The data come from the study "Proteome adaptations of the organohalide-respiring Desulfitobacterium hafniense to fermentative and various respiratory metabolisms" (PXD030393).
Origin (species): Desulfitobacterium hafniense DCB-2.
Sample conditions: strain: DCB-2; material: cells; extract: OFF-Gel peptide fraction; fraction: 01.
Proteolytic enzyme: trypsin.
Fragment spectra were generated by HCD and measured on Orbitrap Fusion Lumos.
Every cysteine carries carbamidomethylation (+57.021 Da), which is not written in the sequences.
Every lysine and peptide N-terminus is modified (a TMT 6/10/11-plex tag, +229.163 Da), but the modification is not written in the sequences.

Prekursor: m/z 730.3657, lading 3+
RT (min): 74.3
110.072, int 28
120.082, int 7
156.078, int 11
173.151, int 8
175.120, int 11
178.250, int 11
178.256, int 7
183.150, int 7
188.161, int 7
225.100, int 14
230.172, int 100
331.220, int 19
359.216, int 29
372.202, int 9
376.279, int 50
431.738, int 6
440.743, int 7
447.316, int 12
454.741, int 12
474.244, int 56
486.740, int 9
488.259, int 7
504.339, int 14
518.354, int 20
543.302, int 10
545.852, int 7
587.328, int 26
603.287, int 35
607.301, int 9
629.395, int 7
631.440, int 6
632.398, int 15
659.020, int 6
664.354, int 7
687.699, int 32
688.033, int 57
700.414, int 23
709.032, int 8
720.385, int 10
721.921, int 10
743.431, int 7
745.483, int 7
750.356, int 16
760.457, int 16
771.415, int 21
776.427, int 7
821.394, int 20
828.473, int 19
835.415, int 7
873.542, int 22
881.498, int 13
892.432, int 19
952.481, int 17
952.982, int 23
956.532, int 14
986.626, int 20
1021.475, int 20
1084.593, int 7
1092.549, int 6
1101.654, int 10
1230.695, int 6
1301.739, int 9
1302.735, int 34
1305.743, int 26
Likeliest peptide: EEDFAAEVM(+15.99)KEM(+15.99)NR (0.99)
Chemical formula: C86[13C]8H151N21[15N]2O32S2 | Monoisotopic mass: 2188.0546 Da | Mass error: +9.4 ppm | Cleavages seen: 8 of 13 | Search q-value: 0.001 | Species: Desulfitobacterium hafniense | Order taken from the database: V8-N13
Ion assignments:
175.120	y1
359.216	b1
488.259	b2
603.287	b3
750.356	b4
821.394	b5
892.432	b6
1021.475	b7
372.202	y3-64
331.220	a1
709.032	parent-64^3
120.082	imm(F)
230.172	intact tag